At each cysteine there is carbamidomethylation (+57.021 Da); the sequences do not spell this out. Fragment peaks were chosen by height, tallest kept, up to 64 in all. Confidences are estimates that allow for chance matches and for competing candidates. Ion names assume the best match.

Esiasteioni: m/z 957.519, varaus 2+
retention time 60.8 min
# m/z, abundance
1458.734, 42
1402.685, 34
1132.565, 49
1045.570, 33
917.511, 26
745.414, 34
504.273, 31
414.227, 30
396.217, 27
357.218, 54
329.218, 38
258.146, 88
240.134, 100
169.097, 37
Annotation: b2-H2O at 169.097 | b3-H2O at 240.134 | b3 at 258.146 | a4 at 329.218 | b4 at 357.218 | y5 at 504.273 | y8 at 745.414 | y10 at 917.511 | y12 at 1045.570 | y17 at 1458.734
Match: VSAVVGPATSGATAAAVANATK
Match probability: 90%
Monoisotopic mass: 1913.0218 Da; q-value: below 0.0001; Stretches of unproven order: V1-A3, G6-S10, G11-A12, T13-A14, A15-V17, A18-K22

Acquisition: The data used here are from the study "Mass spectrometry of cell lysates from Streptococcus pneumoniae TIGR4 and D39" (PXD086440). The study covers Streptococcus pneumoniae TIGR4 and Streptococcus pneumoniae D39. Sample details: strain: D39; genotype: wild type; material: cell lysate; extract: size-exclusion fractions 4-5, >10 kDa, SDS-PAGE band. The sample was digested using trypsin. Tandem mass spectra were obtained on Q Exactive HF.